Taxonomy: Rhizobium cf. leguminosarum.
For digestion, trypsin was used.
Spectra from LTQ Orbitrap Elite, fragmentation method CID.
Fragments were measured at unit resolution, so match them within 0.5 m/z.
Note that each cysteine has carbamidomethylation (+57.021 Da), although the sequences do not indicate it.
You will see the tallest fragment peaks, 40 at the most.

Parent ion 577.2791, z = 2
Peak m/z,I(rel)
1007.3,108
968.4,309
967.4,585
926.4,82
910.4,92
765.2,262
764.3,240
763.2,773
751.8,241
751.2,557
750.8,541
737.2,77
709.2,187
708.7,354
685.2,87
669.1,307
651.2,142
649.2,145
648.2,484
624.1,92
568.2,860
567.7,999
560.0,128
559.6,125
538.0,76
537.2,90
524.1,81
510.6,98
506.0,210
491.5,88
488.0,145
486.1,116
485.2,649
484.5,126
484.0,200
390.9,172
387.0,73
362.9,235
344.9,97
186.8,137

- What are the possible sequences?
  GEGFDYPQLK, secure

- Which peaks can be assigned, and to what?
  186.8 is b2, 362.9 is a4, 390.9 is b4, 484.0 is y8²⁺, 485.2 is y4, 486.1 is y4+i, 488.0 is b5-H2O, 506.0 is b5, 568.2 is precursor-H2O²⁺, 648.2 is y5, 649.2 is y5+i, 651.2 is b6-H2O, 669.1 is b6, 763.2 is y6, 764.3 is y6+i, 910.4 is y7, 967.4 is y8, 968.4 is y8+i, 1007.3 is b9

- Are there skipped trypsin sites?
  None present.

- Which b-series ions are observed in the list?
  b2, b4, b5, b6 and b9.

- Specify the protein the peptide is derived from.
  Adenylate/guanylate cyclase domain-containing protein (HLI17_13885, A0A7Y2R4T0, Rhizobium laguerreae), residues 73 to 82.